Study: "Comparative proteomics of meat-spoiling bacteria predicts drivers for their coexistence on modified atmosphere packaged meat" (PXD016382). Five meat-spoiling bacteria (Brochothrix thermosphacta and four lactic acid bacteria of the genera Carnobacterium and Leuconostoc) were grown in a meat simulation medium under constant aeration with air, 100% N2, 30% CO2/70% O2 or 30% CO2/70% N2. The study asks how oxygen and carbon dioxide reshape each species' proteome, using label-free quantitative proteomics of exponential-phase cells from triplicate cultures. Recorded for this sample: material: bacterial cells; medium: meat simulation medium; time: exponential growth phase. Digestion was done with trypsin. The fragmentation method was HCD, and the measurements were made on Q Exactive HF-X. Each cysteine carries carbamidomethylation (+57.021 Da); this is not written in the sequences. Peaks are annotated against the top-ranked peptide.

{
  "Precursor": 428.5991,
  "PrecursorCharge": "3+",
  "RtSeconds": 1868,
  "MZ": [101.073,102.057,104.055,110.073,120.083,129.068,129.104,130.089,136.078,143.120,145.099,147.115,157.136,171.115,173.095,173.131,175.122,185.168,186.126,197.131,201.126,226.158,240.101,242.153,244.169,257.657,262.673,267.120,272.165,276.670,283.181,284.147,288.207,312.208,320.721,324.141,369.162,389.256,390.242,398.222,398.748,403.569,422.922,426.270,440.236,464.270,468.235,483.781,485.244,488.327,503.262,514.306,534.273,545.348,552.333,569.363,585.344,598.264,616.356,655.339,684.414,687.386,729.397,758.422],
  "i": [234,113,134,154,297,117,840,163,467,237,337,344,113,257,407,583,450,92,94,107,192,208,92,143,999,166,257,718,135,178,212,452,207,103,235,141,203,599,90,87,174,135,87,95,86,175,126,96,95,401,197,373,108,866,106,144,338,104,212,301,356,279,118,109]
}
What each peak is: 147.115 -> y1+ +K | 244.169 -> y2+ +P | 616.356 -> y5+ +QMI | 569.363 -> b5+ | 398.748 -> b7++ +VQ | 464.270 -> b8++ +M | 129.104 -> y1-H2O+ | 130.089 -> y1-NH3+ | 226.158 -> y2-H2O+ | 552.333 -> b5-NH3+ | 276.670 -> b5-NH3++ | 422.922 -> p-NH3+++ | 101.073 -> Imm-Q | 104.055 -> Imm-M
Peptide call: KRGVQVQMIPK (confident)
Modifications: none | Calculated mass: 1282.7544 Da | Share of listed intensity explained: 25% | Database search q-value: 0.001 | Observed mass: 1282.775 Da